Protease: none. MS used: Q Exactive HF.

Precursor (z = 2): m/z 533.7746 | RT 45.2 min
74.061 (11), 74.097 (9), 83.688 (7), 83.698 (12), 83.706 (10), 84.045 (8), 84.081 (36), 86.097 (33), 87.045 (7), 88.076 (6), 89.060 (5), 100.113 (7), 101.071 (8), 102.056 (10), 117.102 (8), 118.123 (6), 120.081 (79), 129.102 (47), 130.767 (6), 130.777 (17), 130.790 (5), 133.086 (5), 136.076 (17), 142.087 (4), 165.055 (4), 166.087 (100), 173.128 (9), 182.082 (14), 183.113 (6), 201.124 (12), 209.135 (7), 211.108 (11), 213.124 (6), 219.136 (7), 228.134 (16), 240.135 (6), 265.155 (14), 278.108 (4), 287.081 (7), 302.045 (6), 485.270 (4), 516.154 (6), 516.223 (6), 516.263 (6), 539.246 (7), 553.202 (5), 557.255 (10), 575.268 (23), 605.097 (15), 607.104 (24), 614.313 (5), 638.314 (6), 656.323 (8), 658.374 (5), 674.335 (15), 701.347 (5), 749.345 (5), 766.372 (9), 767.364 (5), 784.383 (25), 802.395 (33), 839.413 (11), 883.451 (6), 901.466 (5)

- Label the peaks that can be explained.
  74.061 imm T; 84.045 imm E-H2O; 84.081 imm K-NH3; 101.071 imm Q; 102.056 imm E; 120.081 imm F; 166.087 y1; 211.108 b2-NH3; 228.134 b2; 265.155 y2; 485.270 b4; 614.313 b5; 701.347 b6; 784.383 b7-H2O; 802.395 b7; 839.413 y7; 883.451 b8-H2O; 901.466 b8

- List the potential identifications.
  VQKEESTVF
Reliability: 0.99

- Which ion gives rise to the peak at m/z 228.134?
  m/z 228.134 represents b2, namely the first 2 residues (VQ), charge 1+.

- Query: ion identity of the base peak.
  You are looking at y1 at m/z 166.087, which corresponds to the last residue (F), charge 1+.

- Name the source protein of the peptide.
  Myotubularin-related protein 5 (SBF1, O95248), residues 747 to 755.